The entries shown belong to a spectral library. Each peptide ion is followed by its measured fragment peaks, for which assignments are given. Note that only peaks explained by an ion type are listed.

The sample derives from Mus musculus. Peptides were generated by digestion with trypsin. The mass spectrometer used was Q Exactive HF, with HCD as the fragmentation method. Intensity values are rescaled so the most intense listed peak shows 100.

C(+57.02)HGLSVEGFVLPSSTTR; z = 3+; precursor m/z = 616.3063
133.0428 2 a1+
158.0920 2 y1-NH3+
169.0607 2 b3-H2O++
171.1132 2 internal GL
173.1283 11 internal LS-CO
175.1189 12 y1+
177.1021 2 internal GF-CO
185.1645 7 internal VL-CO
187.0717 3 internal EG
187.1084 2 internal SV
201.1234 9 internal LS
205.0974 2 internal GF
213.1593 2 internal VL
229.1203 2 internal VE
247.1447 2 internal FV
298.0956 4 b2+
324.6687 18 y6++
355.1194 2 b3+
381.2129 3 y7++
397.2455 3 internal VLPS
420.6919 2 b8++
464.2470 7 y4+
468.2022 5 b4+
494.2196 2 b9++
537.2264 3 b5-H2O+
551.2789 15 y5+
555.2365 4 b5+
630.3190 4 y6-H2O+
631.3010 3 y6-NH3+
636.2921 3 b6-H2O+
648.3310 100 y6+
654.3034 5 b6+
743.3976 2 y7-H2O+
761.4177 26 y7+
783.3456 5 b7+
822.3531 3 b8-H2O+
840.3687 22 b8+
860.4872 10 y8+
959.4398 5 a9+
969.4315 5 b9-H2O+
987.4333 35 b9+
1058.5145 3 a10+
1064.5742 2 y10+
1068.4867 4 b10-H2O+
1086.5060 17 b10+
1199.5796 3 b11+
Probability: 0.99